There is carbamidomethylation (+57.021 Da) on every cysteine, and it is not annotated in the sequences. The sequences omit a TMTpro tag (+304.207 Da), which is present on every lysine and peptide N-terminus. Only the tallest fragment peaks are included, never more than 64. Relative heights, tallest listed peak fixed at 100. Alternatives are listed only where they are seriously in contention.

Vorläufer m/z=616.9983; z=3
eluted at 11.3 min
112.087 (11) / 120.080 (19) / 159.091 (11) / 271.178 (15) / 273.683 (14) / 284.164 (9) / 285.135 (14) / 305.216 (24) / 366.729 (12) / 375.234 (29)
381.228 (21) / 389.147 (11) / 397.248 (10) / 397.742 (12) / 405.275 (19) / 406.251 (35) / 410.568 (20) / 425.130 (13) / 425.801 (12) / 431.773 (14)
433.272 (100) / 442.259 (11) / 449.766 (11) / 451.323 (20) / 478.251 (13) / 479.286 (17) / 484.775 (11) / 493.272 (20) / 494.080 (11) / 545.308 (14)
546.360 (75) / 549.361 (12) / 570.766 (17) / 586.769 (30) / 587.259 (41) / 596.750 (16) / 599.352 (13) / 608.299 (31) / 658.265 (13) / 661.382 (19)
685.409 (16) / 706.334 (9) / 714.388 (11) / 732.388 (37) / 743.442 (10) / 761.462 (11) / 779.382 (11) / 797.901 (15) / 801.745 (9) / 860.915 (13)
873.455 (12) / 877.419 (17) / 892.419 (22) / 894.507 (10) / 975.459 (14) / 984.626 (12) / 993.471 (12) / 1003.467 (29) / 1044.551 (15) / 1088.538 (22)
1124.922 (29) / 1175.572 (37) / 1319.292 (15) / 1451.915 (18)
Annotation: no ion series assigned
Match: no peptide assigned

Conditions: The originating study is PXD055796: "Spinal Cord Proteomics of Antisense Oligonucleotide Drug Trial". Organism(s): Homo sapiens. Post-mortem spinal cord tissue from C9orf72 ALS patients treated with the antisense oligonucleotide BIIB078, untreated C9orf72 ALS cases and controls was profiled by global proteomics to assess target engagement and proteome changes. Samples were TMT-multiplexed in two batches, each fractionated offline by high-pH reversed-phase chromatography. Digestion of the proteins employed trypsin. The measurements used Orbitrap Astral as the mass spectrometer and HCD for fragmentation.